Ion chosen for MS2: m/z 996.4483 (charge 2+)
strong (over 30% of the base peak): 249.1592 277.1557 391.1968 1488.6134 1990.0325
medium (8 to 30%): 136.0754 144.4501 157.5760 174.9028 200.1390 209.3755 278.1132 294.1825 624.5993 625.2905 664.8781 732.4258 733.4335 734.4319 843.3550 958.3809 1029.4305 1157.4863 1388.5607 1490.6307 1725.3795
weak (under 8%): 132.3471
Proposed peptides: {"IYNITTEQADSMSEDFK": "almost certain"}
Modifications: none; Precursor error: -0.5 ppm; Backbone bonds with an ion: 9 of 16; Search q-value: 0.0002; Species: Trichoplusia ni; Observed mass: 1990.882 Da; Order not shown by the fragments: I1-Y2, T5-E7, S11-M12, S13-D15, F16-K17
Fragment ions:
136.08,imm Y
249.16,a2
277.16,b2
278.11,int(YN)
294.18,y2
391.20,b3
625.29,y5
843.36,y7
958.38,y8
1029.43,y9
1157.49,y10
1488.61,y13

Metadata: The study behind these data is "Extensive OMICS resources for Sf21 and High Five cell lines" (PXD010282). Organisms in this study: Spodoptera frugiperda and Trichoplusia ni. Sample details: strain: High Five; material: cells; extract: tryptic peptides, high pH reversed-phase prefractionated; method: MaxQuant Andromeda peak list, HCD FTMS. The peptides come from proteins digested with trypsin. Fragments with a clear isotope pattern were recalculated as singly charged ions.